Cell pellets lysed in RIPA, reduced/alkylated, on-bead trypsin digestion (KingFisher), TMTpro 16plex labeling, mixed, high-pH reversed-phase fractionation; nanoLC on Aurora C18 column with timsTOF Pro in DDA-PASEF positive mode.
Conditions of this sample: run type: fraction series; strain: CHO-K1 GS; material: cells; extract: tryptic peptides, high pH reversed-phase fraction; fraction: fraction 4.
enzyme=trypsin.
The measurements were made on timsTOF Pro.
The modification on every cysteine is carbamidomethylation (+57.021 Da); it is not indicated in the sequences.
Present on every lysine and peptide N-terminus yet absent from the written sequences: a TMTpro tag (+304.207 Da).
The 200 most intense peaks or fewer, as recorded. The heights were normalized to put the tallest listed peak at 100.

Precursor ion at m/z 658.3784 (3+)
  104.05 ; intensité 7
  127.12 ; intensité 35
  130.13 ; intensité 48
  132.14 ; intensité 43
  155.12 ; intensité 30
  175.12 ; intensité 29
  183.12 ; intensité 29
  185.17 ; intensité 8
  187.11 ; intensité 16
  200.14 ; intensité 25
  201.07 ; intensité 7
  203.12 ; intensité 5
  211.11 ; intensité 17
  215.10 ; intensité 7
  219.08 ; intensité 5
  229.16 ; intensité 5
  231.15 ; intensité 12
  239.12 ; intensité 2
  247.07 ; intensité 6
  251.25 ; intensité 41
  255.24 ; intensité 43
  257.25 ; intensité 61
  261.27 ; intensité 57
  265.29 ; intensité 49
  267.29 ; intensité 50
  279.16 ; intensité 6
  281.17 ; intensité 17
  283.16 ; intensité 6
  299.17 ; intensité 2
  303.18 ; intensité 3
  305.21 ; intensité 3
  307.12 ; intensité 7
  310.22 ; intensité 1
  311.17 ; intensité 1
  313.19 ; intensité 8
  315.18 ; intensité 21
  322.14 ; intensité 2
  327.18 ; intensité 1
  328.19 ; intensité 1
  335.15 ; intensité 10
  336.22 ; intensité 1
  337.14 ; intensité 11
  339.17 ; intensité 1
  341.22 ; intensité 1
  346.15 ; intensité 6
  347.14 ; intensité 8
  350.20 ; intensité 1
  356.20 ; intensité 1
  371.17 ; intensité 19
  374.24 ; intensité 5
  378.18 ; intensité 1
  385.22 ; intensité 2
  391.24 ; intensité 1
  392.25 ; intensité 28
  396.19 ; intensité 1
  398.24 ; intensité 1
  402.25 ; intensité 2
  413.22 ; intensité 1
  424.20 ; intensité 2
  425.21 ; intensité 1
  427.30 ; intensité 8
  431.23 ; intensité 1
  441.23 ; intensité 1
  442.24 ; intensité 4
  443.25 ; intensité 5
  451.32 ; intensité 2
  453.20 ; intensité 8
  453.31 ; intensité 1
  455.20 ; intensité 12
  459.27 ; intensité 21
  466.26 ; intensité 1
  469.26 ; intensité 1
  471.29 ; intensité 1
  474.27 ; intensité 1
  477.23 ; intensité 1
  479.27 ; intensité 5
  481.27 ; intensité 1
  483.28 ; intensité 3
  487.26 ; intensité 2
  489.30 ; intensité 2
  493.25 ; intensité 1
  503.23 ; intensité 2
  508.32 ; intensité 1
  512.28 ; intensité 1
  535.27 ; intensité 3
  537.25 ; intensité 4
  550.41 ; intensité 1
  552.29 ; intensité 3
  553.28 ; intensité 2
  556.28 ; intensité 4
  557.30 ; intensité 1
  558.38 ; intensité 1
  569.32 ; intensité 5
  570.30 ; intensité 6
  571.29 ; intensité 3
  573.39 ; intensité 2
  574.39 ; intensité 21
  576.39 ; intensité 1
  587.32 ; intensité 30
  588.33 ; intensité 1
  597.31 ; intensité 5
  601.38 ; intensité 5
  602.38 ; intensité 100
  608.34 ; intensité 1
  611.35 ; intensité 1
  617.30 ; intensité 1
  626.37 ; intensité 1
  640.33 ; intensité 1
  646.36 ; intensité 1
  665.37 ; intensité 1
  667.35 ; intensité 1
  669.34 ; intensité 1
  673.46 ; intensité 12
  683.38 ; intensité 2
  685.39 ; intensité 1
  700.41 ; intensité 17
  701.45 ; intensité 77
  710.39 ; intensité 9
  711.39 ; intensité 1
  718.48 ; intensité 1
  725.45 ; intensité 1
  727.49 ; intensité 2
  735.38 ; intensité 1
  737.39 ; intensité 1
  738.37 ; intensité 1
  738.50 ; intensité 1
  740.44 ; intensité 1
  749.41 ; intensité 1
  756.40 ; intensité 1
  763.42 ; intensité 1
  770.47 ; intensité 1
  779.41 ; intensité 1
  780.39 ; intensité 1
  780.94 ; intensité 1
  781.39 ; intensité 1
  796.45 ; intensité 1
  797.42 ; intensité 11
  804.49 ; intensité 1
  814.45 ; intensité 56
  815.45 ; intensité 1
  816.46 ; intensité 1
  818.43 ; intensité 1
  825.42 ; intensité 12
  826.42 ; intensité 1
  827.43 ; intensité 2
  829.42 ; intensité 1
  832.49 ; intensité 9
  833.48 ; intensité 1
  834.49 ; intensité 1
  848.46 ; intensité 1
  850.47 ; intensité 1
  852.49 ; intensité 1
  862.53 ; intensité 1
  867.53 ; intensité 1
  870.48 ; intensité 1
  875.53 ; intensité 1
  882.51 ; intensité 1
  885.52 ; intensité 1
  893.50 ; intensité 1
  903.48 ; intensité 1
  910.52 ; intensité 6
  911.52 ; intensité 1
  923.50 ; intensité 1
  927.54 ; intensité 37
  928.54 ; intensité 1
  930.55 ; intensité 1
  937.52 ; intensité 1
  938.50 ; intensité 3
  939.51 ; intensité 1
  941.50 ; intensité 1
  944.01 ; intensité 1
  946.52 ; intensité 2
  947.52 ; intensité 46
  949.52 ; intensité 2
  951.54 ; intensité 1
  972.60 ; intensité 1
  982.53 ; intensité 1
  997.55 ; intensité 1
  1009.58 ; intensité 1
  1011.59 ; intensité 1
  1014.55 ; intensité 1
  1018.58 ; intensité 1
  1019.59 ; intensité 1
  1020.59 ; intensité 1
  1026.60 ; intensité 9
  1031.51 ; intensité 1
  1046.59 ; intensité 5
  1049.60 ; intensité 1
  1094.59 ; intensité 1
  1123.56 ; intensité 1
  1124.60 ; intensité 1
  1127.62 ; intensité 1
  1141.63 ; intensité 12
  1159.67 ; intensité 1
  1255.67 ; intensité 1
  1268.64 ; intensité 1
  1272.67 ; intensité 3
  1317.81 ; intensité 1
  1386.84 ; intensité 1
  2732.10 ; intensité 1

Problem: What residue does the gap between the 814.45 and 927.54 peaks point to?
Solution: Measured gap 113.09 versus residue mass 113.08: a match to leucine or isoleucine (L/I).

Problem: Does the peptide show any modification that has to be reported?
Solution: None.

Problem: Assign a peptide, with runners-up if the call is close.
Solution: SPLVMDVLNIQGVQR (99%)

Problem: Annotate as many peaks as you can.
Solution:
| m/z | ion |
|---|---|
| 104.05 | Imm-M |
| 127.12 | tag reporter |
| 130.13 | tag reporter |
| 132.14 | tag reporter |
| 175.12 | y1 |
| 187.11 | int(DV-CO) |
| 215.10 | int(DV) |
| 247.07 | int(MD) |
| 299.17 | int(IQG) |
| 303.18 | y2 |
| 305.21 | cleaved tag |
| 328.19 | int(DVL) |
| 341.22 | int(LNI) |
| 385.22 | y3-NH3 |
| 392.25 | b1 |
| 398.24 | int(IQGV) |
| 402.25 | y3 |
| 442.24 | y4-NH3 |
| 459.27 | y4 |
| 471.29 | b2-H2O |
| 489.30 | b2 |
| 556.28 | int(PLVMD) |
| 570.30 | y5-NH3 |
| 574.39 | a3 |
| 587.32 | y5 |
| 588.33 | y5+i |
| 602.38 | b3 |
| 673.46 | a4 |
| 683.38 | y6-NH3 |
| 700.41 | y6 |
| 701.45 | b4 |
| 797.42 | y7-NH3 |
| 814.45 | y7 |
| 815.45 | y7+i |
| 832.49 | b5 |
| 910.52 | y8-NH3 |
| 911.52 | y8-NH3+i |
| 927.54 | y8 |
| 928.54 | y8+i |
| 947.52 | b6 |
| 1009.58 | y9-NH3 |
| 1026.60 | y9 |
| 1046.59 | b7 |
| 1124.60 | y10-NH3 |
| 1141.63 | y10 |
| 1159.67 | b8 |
| 1272.67 | y11 |

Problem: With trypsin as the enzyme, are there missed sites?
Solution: No.

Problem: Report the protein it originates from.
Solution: Cytoplasmic dynein 1 heavy chain 1 (Dync1h1, A0A8C2QIZ6), residues 1589 to 1603; the same sequence is also encoded elsewhere (other genes: 2).

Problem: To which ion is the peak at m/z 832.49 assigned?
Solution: The m/z 832.49 peak is b5, meaning the first 5 residues (SPLVM), charge 1+.

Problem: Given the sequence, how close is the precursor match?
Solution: The m/z calculates to 658.3773, so the error is +1.7 ppm.